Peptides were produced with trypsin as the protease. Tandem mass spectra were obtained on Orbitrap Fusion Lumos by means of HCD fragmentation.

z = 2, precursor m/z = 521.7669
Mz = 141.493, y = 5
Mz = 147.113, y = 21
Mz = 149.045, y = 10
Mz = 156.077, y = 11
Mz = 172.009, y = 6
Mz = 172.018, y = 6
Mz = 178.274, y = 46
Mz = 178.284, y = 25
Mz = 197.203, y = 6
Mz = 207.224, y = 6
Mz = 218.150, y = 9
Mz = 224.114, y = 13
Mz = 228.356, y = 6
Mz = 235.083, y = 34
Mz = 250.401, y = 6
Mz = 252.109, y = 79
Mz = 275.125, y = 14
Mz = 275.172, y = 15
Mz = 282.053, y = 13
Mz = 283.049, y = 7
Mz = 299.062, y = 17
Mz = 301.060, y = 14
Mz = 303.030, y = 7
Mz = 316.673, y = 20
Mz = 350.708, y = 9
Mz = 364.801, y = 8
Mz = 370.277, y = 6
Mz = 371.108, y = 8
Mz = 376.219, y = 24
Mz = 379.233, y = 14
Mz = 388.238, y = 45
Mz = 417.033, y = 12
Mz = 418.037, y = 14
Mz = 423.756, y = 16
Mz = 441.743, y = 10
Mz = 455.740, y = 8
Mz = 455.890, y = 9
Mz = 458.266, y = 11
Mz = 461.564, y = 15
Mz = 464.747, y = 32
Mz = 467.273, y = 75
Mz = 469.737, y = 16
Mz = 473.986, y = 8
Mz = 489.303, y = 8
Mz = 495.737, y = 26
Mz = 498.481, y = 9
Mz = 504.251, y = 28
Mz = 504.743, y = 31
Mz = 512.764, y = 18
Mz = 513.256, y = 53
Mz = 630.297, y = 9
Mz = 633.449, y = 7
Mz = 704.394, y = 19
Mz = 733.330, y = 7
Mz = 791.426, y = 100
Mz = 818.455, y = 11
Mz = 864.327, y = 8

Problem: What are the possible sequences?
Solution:
1. NHSNTITGAK [confident, 99%]

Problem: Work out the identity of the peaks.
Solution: 147.113 = y1, 218.150 = y2, 224.114 = a2, 235.083 = b2-NH3, 252.109 = b2, 275.172 = y3, 376.219 = y4, 455.740 = y9-H2O++, 464.747 = y9++, 489.303 = y5, 512.764 = parent-H2O++, 513.256 = parent-NH3++, 704.394 = y7, 791.426 = y8

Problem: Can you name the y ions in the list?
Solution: y1, y2, y3, y4, y5, y7, y8 and y9.

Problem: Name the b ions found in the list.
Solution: b2.